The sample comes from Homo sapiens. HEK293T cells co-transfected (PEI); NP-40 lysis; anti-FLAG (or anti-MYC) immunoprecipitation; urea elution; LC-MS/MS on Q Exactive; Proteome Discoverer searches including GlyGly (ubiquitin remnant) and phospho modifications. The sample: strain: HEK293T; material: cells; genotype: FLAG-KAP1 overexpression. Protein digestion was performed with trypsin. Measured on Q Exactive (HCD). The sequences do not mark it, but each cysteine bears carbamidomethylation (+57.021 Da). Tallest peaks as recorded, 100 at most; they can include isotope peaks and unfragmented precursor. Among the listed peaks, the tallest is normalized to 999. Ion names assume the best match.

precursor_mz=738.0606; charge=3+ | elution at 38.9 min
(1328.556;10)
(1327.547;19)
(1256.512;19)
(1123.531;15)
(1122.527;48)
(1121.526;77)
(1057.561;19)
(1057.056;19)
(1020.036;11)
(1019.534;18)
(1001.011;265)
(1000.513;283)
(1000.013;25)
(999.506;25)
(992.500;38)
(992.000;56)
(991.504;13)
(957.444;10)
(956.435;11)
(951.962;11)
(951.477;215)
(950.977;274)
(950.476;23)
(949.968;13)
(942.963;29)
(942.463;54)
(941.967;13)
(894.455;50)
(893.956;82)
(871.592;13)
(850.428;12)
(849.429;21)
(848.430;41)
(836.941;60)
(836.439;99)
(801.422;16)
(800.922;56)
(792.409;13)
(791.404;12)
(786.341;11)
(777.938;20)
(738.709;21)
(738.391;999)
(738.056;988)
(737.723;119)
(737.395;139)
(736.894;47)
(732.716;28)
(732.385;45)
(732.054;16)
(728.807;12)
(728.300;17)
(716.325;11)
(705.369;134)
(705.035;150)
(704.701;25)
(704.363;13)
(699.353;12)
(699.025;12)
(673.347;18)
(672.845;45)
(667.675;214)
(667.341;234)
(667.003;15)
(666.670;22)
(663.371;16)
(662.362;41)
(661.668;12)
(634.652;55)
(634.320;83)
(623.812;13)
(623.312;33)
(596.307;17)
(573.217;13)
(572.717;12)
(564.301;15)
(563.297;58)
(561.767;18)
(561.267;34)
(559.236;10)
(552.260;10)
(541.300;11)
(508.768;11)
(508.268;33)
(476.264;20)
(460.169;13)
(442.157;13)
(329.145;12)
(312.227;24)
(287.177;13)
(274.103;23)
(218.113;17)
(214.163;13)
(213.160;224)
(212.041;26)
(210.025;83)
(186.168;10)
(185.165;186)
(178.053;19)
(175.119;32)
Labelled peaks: y(1) +R = 175.119 | y(4)++ +RLE = 287.177 | y(8)++ = 508.268 | y(10)++ +TE = 623.312 | y(11)++ +V = 672.845 | y(13)++ +QK = 800.922 | y(14)++ +A = 836.439 | y(15)++ +D = 893.956 | y(16)++ +N = 950.977 | y(16)+++ = 634.320 | y(17)++ +V = 1000.513 | y(17)+++ = 667.341 | y(18)++ +L = 1057.056 | y(18)+++ = 705.035 | b(2) +VL = 213.160 | b(3) +V = 312.227 | b(5) +ND = 541.300 | b(18)++ = 1019.534 | y(13)-NH3++ = 792.409 | y(16)-H2O++ = 941.967 | y(16)-NH3++ = 942.463 | y(17)-H2O++ = 991.504 | y(17)-NH3++ = 992.000 | a(2) = 185.165 | prec-H2O+++ = 732.054 | prec-NH3+++ = 732.385 | prec+++ = 738.056 | internal-VND = 329.145 | a(2) isotope = 186.168 | b(2) isotope = 214.163 | y(8)++ isotope = 508.768 | y(10)++ isotope = 623.812 | y(16)+++ isotope = 634.652 | y(17)+++ isotope = 667.675 | y(11)++ isotope = 673.347 | y(18)+++ isotope = 705.369 | prec-NH3+++ isotope = 732.716 | prec+++ isotope = 738.391 | y(13)++ isotope = 801.422 | y(14)++ isotope = 836.941 | y(15)++ isotope = 894.455 | y(16)-NH3++ isotope = 942.963 | y(16)++ isotope = 951.477 | y(17)-NH3++ isotope = 992.500 | y(17)++ isotope = 1001.011 | b(18)++ isotope = 1020.036 | y(18)++ isotope = 1057.561
Putative peptide: VLVNDAQKVTEGQQERLER 0.99
Molecular formula: C92H158N30O33
Error: -0.4 ppm
Cleavages seen: 11 of 18
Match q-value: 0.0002
Species: Homo sapiens
Neutral mass: 2211.160 Da
Order taken from the database: Q7-K8, T10-E11, G12-E15, R16-E18